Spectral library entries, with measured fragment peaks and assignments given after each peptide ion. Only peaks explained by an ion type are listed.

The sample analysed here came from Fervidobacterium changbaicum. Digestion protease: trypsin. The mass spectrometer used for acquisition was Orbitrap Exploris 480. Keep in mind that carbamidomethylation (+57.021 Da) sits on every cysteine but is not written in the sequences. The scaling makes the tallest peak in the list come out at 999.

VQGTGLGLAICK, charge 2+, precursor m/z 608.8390
moz: 129.102; ab: 999; label: y1-H2O | moz: 130.086; ab: 296; label: y1-NH3 | moz: 147.113; ab: 519; label: y1 | moz: 200.139; ab: 162; label: a2 | moz: 211.109; ab: 353; label: b2-NH3 | moz: 228.134; ab: 572; label: b2 |
moz: 242.149; ab: 124; label: internal GLA | moz: 285.155; ab: 158; label: b3 | moz: 307.143; ab: 488; label: y2 | moz: 420.230; ab: 208; label: y3 | moz: 491.265; ab: 279; label: y4 | moz: 661.370; ab: 351; label: y6 |
moz: 831.475; ab: 256; label: y8 | moz: 989.540; ab: 918; label: y10 | moz: 1100.570; ab: 160; label: y11-NH3
Probability correct: 0.99

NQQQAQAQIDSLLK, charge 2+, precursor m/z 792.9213
moz: 129.102; ab: 177; label: y1-H2O | moz: 130.086; ab: 105; label: y1-NH3 | moz: 147.113; ab: 305; label: y1 | moz: 200.103; ab: 161; label: internal QA | moz: 225.098; ab: 83; label: b2-H2O | moz: 226.082; ab: 493; label: b2-NH3 |
moz: 243.109; ab: 999; label: b2 | moz: 257.124; ab: 174; label: internal QQ | moz: 260.196; ab: 242; label: y2 | moz: 328.162; ab: 185; label: internal QQA | moz: 354.140; ab: 231; label: b3-NH3 | moz: 371.167; ab: 377; label: b3 |
moz: 373.282; ab: 76; label: y3 | moz: 460.313; ab: 251; label: y4 | moz: 499.222; ab: 102; label: b4 | moz: 553.235; ab: 79; label: b5-NH3 | moz: 570.264; ab: 185; label: b5 | moz: 575.339; ab: 262; label: y5 |
moz: 662.865; ab: 86; label: y12-H2O²⁺ | moz: 688.427; ab: 296; label: y6 | moz: 816.478; ab: 334; label: y7 | moz: 887.521; ab: 707; label: y8 | moz: 998.555; ab: 221; label: y9-NH3 | moz: 1015.576; ab: 458; label: y9 |
moz: 1086.616; ab: 844; label: y10 | moz: 1197.654; ab: 303; label: y11-NH3 | moz: 1214.684; ab: 411; label: y11 | moz: 1325.708; ab: 202; label: y12-NH3 | moz: 1342.731; ab: 227; label: y12
Probability correct: 0.99